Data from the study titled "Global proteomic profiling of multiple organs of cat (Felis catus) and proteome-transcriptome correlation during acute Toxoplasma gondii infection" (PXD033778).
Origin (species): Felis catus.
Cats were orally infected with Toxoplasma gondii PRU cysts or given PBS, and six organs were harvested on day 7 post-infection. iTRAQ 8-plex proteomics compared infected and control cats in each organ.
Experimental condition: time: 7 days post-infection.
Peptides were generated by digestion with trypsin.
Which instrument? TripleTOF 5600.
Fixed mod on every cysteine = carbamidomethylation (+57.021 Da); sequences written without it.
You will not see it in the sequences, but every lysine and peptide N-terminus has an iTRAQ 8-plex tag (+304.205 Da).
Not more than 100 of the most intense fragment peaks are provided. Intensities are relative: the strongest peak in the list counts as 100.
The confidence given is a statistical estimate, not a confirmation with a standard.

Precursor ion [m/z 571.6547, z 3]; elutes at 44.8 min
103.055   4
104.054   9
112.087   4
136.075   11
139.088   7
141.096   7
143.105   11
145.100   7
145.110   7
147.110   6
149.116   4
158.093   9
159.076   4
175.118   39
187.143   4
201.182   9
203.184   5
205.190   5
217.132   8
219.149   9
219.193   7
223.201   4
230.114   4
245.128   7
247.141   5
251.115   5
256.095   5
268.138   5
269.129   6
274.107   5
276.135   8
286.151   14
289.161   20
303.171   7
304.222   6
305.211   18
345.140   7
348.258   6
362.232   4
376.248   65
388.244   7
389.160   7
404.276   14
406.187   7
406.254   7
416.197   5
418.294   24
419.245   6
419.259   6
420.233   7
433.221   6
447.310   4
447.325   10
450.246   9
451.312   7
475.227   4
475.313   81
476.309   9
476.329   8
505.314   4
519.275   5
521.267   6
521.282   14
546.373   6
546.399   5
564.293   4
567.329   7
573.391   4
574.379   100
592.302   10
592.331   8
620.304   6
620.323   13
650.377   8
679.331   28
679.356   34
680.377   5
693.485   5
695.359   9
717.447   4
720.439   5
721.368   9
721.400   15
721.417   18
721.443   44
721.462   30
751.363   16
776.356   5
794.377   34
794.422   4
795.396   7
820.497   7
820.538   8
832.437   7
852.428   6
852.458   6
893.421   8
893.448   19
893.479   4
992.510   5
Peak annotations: 175.12 is y1, 450.25 is y3, 521.28 is y4, 592.33 is y5, 679.36 is y6, 794.38 is y7, 893.45 is y8, 992.51 is y9, 376.25 is b1, 475.31 is b2, 574.38 is b3, 721.46 is b4, 820.54 is b5, 158.09 is y1-NH3, 286.15 is y2-NH3, 433.22 is y3-NH3, 776.36 is y7-H2O, 348.26 is a1, 447.33 is a2, 546.40 is a3, 159.08 is internal-SA, 219.15 is internal-VF-CO, 230.11 is internal-SAA, 247.14 is internal-VF, 276.14 is internal-FQ, 345.14 is internal-DSAA, 112.09 is imm(R-NH3), 305.21 is intact tag
Interpretation: AVVFVVDSAAFQR, 99%
Modifications: only the fixed ones | Formula: C72[13C]7H125N20[15N]O21 | Precursor mass error: -8.2 ppm | Matched intensity: 49% | Bond coverage: 11 of 12 | Measured neutral mass: 1711.942 Da